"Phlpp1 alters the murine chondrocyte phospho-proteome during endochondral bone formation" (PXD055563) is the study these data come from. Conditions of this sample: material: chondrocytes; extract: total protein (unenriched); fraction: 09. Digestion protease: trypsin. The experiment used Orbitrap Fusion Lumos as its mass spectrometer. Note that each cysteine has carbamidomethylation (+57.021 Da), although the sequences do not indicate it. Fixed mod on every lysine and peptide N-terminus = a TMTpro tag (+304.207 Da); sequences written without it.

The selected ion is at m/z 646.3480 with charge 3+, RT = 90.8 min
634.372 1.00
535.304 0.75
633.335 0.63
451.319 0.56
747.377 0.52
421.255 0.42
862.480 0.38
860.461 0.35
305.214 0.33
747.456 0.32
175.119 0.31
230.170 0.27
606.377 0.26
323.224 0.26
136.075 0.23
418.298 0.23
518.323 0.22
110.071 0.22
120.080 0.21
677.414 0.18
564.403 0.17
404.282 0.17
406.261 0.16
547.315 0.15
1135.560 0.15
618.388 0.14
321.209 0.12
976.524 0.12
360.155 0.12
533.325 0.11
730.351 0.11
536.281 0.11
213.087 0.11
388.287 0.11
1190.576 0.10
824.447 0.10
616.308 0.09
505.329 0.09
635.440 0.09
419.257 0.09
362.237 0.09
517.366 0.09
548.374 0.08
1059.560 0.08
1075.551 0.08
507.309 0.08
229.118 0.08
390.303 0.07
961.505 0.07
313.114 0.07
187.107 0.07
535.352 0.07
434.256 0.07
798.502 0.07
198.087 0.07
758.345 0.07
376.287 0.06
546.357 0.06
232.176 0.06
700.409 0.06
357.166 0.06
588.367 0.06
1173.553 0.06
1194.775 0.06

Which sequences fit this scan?
TEVIDNTLNPDFVR
Match probability: 99%
Next best: none

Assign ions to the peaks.
175.119 y1, 421.255 y3, 536.281 y4, 633.335 y5, 747.377 y6, 860.461 y7, 961.505 y8, 1075.551 y9, 1190.576 y10, 406.261 b1, 535.304 b2, 634.372 b3, 747.456 b4, 862.480 b5, 976.524 b6, 616.308 y5-NH3, 730.351 y6-NH3, 1173.553 y10-NH3, 1059.560 b7-H2O, 507.309 a2, 606.377 a3, 213.087 int. PD, 229.118 int. EV, 360.155 int. PDF, 120.080 imm(F), 305.214 whole tag

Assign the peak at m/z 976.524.
m/z 976.524 is b6: the first 6 residues (TEVIDN), charge 1+.

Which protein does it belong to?
Copine-5 (Cpne5, Q8JZW4), residues 65 to 78 (not unique: other genes encoding it, 2).

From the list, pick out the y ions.
y1, y3, y4, y5, y6, y7, y8, y9 and y10.